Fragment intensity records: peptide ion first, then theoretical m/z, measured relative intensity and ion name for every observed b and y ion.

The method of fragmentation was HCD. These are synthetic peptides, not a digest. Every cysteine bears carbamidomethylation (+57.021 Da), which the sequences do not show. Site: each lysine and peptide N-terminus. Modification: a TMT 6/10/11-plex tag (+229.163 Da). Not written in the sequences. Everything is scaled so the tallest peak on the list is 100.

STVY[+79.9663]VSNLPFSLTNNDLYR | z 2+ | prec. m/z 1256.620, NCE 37
175.119	37	y(1)
317.202	50	b(1)
338.182	14	y(2)
418.250	64	b(2)
451.266	83	y(3)
517.318	70	b(3)
566.293	14	y(4)
760.348	54	b(4)
794.379	15	y(6)
859.416	22	b(5)
895.427	21	y(7)
946.448	6	b(6)
1008.511	10	y(8)
1060.491	43	b(7)
1095.543	19	y(9)
1173.575	40	b(8)
1242.611	11	y(10)
1339.664	100	y(11)
1452.748	17	y(12)
1566.791	10	y(13)
1653.823	34	y(14)
1752.891	13	y(15)

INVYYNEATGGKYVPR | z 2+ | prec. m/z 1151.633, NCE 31
175.119	13	y(1)
272.172	45	y(2)
343.254	91	b(1)
371.240	10	y(3)
457.297	90	b(2)
534.303	10	y(4)
556.366	100	b(3)
719.429	75	b(4)
873.954	11	y(13)++
882.492	44	b(5)
966.517	12	b(13)++
980.510	41	y(15)++
996.535	13	b(6)
1005.604	23	y(7)
1016.051	52	b(14)++
1064.578	9	b(15)++
1106.652	19	y(8)
1125.578	28	b(7)
1177.689	34	y(9)
1297.663	10	b(9)
1420.775	23	y(11)
1583.838	14	y(12)
1746.901	12	y(13)

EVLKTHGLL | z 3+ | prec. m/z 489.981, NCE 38
132.102	5	y(1)
245.186	3	y(2)
359.213	6	b(1)
439.266	2	y(4)
458.281	11	b(2)
464.815	51	b(4)++
505.832	2	y(7)++
515.339	100	b(5)++
571.365	3	b(3)
583.869	9	b(6)++
612.379	15	b(7)++
668.921	1	b(8)++

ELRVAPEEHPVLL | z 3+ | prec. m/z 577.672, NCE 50
132.102	6	y(1)
245.186	12	y(2)
314.703	42	b(3)++
359.213	42	b(1)
364.237	9	b(4)++
399.755	33	b(5)++
448.282	17	b(6)++
472.297	18	b(2)
512.803	100	b(7)++
577.324	67	b(8)++
628.398	11	b(3)
645.854	7	b(9)++
727.466	3	b(4)
798.503	6	b(5)
1024.599	22	b(7)
1153.641	12	b(8)

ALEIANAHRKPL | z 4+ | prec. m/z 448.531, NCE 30
132.102	3	y(1)
229.155	4	y(2)
248.176	5	y(4)+++
293.862	1	y(5)+++
301.207	14	b(1)
317.541	2	y(6)+++
355.556	4	y(7)+++
371.760	5	y(4)++
379.235	6	y(8)+++
414.291	34	b(2)
416.929	4	y(9)+++
440.290	21	y(5)++
475.809	24	y(6)++
521.656	3	b(10)+++
532.830	81	y(7)++
543.334	99	b(3)
568.349	100	y(8)++
586.413	2	y(3)
624.891	23	y(9)++
656.418	24	b(4)
689.412	2	y(10)++
727.455	6	b(5)
841.498	1	b(6)

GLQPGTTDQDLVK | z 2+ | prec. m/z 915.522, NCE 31
287.192	7	b(1)
376.276	41	y(1)
400.276	25	b(2)
475.344	12	y(2)
528.334	100	b(3)
588.428	42	y(3)
625.387	2	b(4)
651.859	12	y(10)++
682.409	3	b(5)
703.455	5	y(4)
715.888	1	y(11)++
783.456	5	b(6)
831.514	24	y(5)
884.504	6	b(7)
946.541	5	y(6)
999.531	24	b(8)
1047.588	6	y(7)
1127.589	2	b(9)
1148.636	4	y(8)
1205.657	3	y(9)
1242.616	25	b(10)
1302.710	67	y(10)
1355.700	8	b(11)
1430.769	3	y(11)
1454.769	12	b(12)
1543.853	2	y(12)